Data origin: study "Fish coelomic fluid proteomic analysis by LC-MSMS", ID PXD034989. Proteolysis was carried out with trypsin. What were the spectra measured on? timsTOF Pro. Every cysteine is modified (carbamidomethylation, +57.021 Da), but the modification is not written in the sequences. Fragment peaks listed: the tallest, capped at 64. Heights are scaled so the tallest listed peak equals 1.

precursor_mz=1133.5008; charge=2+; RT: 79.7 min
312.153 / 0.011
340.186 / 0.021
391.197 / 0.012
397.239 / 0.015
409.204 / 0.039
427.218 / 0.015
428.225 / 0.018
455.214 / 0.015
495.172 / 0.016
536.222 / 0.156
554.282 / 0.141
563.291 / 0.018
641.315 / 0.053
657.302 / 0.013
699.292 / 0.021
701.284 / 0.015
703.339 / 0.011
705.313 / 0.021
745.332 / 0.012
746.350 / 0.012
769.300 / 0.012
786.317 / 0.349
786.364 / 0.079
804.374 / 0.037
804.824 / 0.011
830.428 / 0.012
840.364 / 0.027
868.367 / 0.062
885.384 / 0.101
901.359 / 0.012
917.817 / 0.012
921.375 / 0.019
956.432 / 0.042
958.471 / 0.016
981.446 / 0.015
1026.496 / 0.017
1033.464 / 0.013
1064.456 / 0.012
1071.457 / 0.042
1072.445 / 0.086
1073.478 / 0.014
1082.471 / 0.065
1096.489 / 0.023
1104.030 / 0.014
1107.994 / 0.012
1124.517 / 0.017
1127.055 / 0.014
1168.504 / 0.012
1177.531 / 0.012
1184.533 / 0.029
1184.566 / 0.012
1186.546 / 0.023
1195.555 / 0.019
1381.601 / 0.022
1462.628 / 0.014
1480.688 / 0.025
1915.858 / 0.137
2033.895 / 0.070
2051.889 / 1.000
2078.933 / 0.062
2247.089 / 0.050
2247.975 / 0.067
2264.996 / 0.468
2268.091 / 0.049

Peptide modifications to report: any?
No modifications to list.

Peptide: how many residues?
19 amino acid residues.

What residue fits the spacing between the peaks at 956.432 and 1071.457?
The spacing comes out at 115.025. That corresponds to aspartate (D), residue mass 115.027.

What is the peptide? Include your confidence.
DVPLESYDYLDAVSYSCNR
Match confidence: almost certain
Other possibilities: none found

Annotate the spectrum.
536.222 y4; 699.292 y5; 786.317 y6; 885.384 y7; 956.432 y8; 1071.457 y9; 1184.533 y10; 1462.628 y12; 921.375 y15^2+; 2051.889 y17; 312.153 b3; 554.282 b5; 641.315 b6; 804.374 b7; 1082.471 b9; 1195.555 b10; 1381.601 b12; 1480.688 b13; 769.300 y6-17; 868.367 y7-17; 804.824 y13-17^2+; 2033.895 y17-18; 786.364 b7-18; 1064.456 b9-18; 1177.531 b10-18; 1124.517 precursor-18^2+; 340.186 int(PLE); 427.218 int(PLES); 495.172 int(ESYD)

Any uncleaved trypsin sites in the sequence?
None were missed.

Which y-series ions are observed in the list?
y4, y5, y6, y7, y8, y9, y10, y12, y15 and y17.

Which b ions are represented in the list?
b3, b5, b6, b7, b9, b10, b12 and b13.

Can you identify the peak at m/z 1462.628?
That's y12 at m/z 1462.628, in other words the last 12 residues (DYLDAVSYSCNR), charge 1+.